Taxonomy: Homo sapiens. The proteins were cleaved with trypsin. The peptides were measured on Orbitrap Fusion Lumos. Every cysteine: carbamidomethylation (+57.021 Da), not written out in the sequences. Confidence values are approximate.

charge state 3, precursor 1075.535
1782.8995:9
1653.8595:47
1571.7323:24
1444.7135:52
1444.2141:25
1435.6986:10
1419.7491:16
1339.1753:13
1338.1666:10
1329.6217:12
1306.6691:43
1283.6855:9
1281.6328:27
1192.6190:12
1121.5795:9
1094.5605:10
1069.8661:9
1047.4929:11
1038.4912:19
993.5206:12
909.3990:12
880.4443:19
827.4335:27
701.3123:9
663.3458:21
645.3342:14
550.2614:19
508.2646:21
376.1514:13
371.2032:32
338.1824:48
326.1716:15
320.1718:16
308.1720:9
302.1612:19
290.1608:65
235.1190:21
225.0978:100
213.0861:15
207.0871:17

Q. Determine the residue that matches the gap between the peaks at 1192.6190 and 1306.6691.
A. The residue matching the gap of 114.0501 is asparagine (N), residue mass 114.0429.

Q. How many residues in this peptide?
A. 28 amino acid residues.

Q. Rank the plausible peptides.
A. HSLPDLPYDYGALEPHINAQIMQLHHSK
Confidence: secure, 99%

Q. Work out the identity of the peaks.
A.
y3 371.20
y4 508.26
y7 880.44
y8 993.52
y9 1121.58
y10 1192.62
y11 1306.67
y12 1419.75
y14 1653.86
y14 2+ 827.43
y15 1782.90
y22 2+ 1281.63
y23 2+ 1338.17
y25 2+ 1444.21
b2 225.10
b3 338.18
b5 550.26
b6 663.35
b9 1038.49
b12 1329.62
b14 1571.73
y25-NH3 2+ 1435.70
b2-H2O 207.09
b3-H2O 320.17
b6-H2O 645.33
precursor-NH3 3+ 1069.87
PD internal 213.09
PH internal 235.12
LPD internal 326.17
PYD internal 376.15
PDLPYD internal 701.31
y25 2+ M+1 1444.71